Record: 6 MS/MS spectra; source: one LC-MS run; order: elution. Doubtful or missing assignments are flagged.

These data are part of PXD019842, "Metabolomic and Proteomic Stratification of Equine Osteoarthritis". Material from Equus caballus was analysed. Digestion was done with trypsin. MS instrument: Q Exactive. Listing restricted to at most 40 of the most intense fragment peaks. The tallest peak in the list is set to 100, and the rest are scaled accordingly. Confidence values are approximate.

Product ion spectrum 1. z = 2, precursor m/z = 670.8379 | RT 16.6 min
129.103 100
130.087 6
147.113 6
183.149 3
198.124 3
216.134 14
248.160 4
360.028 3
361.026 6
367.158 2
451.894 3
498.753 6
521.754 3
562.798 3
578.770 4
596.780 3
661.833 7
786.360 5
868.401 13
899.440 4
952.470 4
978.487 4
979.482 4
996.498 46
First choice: ESKPLTGEQTTK with a sodium ion in place of a proton (+21.982 Da); the site is not settled
Estimated confidence: 0.90
Next best: none in contention
Taxon: Equus caballus
Explained peaks:
129.103 100 y1-H2O
130.087 6 y1-NH3
147.113 6 y1
183.149 3 ?
198.124 3 ?
216.134 14 ?
248.160 4 y2
360.028 3 ?
361.026 6 ?
367.158 2 ?
451.894 3 ?
498.753 6 y9++
521.754 3 ?
562.798 3 y10++
578.770 4 ?
596.780 3 ?
661.833 7 p-H2O++
786.360 5 y7
868.401 13 ?
899.440 4 y8
952.470 4 ?
978.487 4 y9-H2O
979.482 4 ?
996.498 46 y9

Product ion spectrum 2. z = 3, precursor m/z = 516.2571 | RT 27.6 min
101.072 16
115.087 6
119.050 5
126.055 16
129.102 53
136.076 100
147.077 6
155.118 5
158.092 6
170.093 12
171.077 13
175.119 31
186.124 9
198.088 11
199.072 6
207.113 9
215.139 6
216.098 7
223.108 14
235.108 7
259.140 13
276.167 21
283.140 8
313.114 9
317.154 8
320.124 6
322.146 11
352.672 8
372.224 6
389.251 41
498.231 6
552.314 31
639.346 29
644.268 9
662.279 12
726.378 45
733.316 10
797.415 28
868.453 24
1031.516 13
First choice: QSN[Deamidated]GKYAASSYLTR
Estimated confidence: 0.90
Next best: none in contention
Matched intensity: 73%; Bond coverage: 10 of 13
Explained peaks:
101.072 16 a1
115.087 6 ?
119.050 5 ?
126.055 16 ?
129.102 53 ?
136.076 100 Imm-Y
147.077 6 ?
155.118 5 ?
158.092 6 y1-NH3
170.093 12 ?
171.077 13 ?
175.119 31 y1
186.124 9 y3-H2O++
198.088 11 b2-H2O
199.072 6 b2-NH3
207.113 9 internal YA-CO
215.139 6 internal LT
216.098 7 b2
223.108 14 ?
235.108 7 internal YA
259.140 13 y2-NH3
276.167 21 y2
283.140 8 ?
313.114 9 b3-H2O
317.154 8 ?
320.124 6 ?
322.146 11 ?
352.672 8 ?
372.224 6 y3-NH3
389.251 41 y3
498.231 6 b10++
552.314 31 y4
639.346 29 y5
644.268 9 ?
662.279 12 b6-NH3
726.378 45 y6
733.316 10 b7-NH3
797.415 28 y7
868.453 24 y8
1031.516 13 y9

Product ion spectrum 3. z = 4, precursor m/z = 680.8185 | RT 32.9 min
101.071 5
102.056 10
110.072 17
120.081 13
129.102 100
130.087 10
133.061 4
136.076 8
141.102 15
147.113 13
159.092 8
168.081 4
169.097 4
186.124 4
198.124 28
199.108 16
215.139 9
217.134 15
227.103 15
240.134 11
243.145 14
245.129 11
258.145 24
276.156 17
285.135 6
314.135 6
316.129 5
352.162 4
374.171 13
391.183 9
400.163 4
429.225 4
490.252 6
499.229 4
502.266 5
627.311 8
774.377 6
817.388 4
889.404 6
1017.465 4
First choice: [Carbamidomethyl]-GKWEKPFEPESTTEQDFHVDEK
Estimated confidence: 0.30
Next best: none in contention
Explained peaks:
101.071 5 Imm-Q
102.056 10 Imm-E
110.072 17 Imm-H
120.081 13 Imm-F
129.102 100 y1-H2O
130.087 10 y1-NH3
133.061 4 ?
136.076 8 ?
141.102 15 ?
147.113 13 y1
159.092 8 Imm-W
168.081 4 ?
169.097 4 ?
186.124 4 ?
198.124 28 ?
199.108 16 ?
215.139 9 ?
217.134 15 ?
227.103 15 ?
240.134 11 ?
243.145 14 b2
245.129 11 ?
258.145 24 y2-H2O
276.156 17 y2
285.135 6 ?
314.135 6 internal PES
316.129 5 ?
352.162 4 internal HVD
374.171 13 internal PFE
391.183 9 y3
400.163 4 internal DFH
429.225 4 b3
490.252 6 y4
499.229 4 internal DFHV
502.266 5 internal EKPF
627.311 8 y5
774.377 6 y6
817.388 4 ?
889.404 6 y7
1017.465 4 y8

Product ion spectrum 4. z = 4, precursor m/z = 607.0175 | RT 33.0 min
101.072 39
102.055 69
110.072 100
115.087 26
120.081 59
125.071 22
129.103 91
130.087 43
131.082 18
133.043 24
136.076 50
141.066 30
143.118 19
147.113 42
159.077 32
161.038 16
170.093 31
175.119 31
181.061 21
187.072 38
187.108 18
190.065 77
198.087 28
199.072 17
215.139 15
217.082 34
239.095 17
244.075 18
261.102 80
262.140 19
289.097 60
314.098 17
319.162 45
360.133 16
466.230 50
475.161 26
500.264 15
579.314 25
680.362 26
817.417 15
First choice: [Carbamidomethyl]-C[Carbamidomethyl]AADESAENC[Carbamidomethyl]DKSLHTLFGDK
Estimated confidence: 0.75
Next best: none in contention
Explained peaks:
101.072 39 ?
102.055 69 Imm-E
110.072 100 Imm-H
115.087 26 ?
120.081 59 Imm-F
125.071 22 ?
129.103 91 y1-H2O
130.087 43 y1-NH3
131.082 18 internal SA-CO
133.043 24 Imm-C(cam)
136.076 50 ?
141.066 30 internal SA-H2O
143.118 19 ?
147.113 42 y1
159.077 32 internal SA
161.038 16 ?
170.093 31 ?
175.119 31 ?
181.061 21 ?
187.072 38 internal AD
187.108 18 ?
190.065 77 a1
198.087 28 ?
199.072 17 internal ES-H2O
215.139 15 internal TL
217.082 34 internal ES
239.095 17 ?
244.075 18 ?
261.102 80 a2
262.140 19 y2
289.097 60 b2
314.098 17 ?
319.162 45 y3
360.133 16 b3
466.230 50 y4
475.161 26 b4
500.264 15 y9-H2O++
579.314 25 y5
680.362 26 y6
817.417 15 y7

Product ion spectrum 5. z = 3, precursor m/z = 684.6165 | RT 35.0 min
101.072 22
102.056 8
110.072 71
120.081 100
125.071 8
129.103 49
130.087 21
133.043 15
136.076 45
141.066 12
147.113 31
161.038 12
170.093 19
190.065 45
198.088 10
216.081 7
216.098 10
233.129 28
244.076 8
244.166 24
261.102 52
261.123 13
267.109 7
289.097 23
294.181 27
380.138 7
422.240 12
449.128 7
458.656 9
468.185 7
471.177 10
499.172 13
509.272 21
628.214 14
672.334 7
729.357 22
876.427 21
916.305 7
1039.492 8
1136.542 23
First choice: [Carbamidomethyl]-C[Carbamidomethyl]AC[Carbamidomethyl]SNHEPYFGYSGAFK
Estimated confidence: 0.70
Next best: none in contention
Explained peaks:
101.072 22 ?
102.056 8 Imm-E
110.072 71 Imm-H
120.081 100 Imm-F
125.071 8 ?
129.103 49 y1-H2O
130.087 21 y1-NH3
133.043 15 Imm-C(cam)
136.076 45 Imm-Y
141.066 12 ?
147.113 31 y1
161.038 12 ?
170.093 19 ?
190.065 45 a1
198.088 10 internal SGA-H2O
216.081 7 ?
216.098 10 internal SGA
233.129 28 internal PY-CO
244.076 8 ?
244.166 24 ?
261.102 52 a2
261.123 13 internal PY
267.109 7 internal HE
289.097 23 b2
294.181 27 y2
380.138 7 ?
422.240 12 y4
449.128 7 b3
458.656 9 b7++
468.185 7 internal SNHE
471.177 10 ?
499.172 13 internal C[Carbamidomethyl]SNH
509.272 21 y5
628.214 14 ?
672.334 7 y6
729.357 22 y7
876.427 21 y8
916.305 7 b7
1039.492 8 y9
1136.542 23 y10

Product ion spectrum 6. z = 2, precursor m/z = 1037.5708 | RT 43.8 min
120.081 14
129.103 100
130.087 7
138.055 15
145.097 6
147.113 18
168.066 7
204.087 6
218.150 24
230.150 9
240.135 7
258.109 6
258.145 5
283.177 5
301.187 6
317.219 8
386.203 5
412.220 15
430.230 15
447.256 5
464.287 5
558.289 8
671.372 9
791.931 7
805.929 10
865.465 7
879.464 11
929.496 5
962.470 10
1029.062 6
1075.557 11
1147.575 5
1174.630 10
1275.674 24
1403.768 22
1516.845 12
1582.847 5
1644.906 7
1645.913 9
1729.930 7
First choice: unknown